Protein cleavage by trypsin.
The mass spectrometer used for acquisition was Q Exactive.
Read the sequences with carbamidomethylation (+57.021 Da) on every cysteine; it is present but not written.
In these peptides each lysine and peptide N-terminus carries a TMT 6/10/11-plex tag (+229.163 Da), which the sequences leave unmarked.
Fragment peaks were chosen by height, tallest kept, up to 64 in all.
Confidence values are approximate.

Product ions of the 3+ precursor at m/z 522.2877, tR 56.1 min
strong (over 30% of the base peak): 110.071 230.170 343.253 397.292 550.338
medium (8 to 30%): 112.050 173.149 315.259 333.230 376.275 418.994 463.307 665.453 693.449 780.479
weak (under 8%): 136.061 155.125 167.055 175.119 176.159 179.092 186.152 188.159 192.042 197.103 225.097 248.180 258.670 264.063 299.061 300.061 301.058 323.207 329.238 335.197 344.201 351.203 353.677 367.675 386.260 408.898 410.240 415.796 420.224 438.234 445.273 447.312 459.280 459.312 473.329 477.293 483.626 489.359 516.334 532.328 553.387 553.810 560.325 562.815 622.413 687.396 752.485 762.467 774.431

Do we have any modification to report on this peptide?
Yes, this peptide has phosphorylation on S4.

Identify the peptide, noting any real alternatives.
LPIS[+79.9663]ASHSSK, 95%

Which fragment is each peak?
110.071 (Imm-H), 197.103 (internal SH-CO), 225.097 (internal SH), 230.170 (tag ion), 315.259 (a1), 335.197 (y4-H2O++), 343.253 (b1), 344.201 (y4++), 376.275 (y1), 463.307 (y2), 532.328 (y3-H2O), 550.338 (y3), 553.387 (b3), 562.815 (y9-H3PO4++), 622.413 (b4-H3PO4), 687.396 (y4), 693.449 (b5-H3PO4), 774.431 (y5), 780.479 (b6-H3PO4)

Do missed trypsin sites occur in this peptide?
No, none.

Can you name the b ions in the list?
b1 and b3.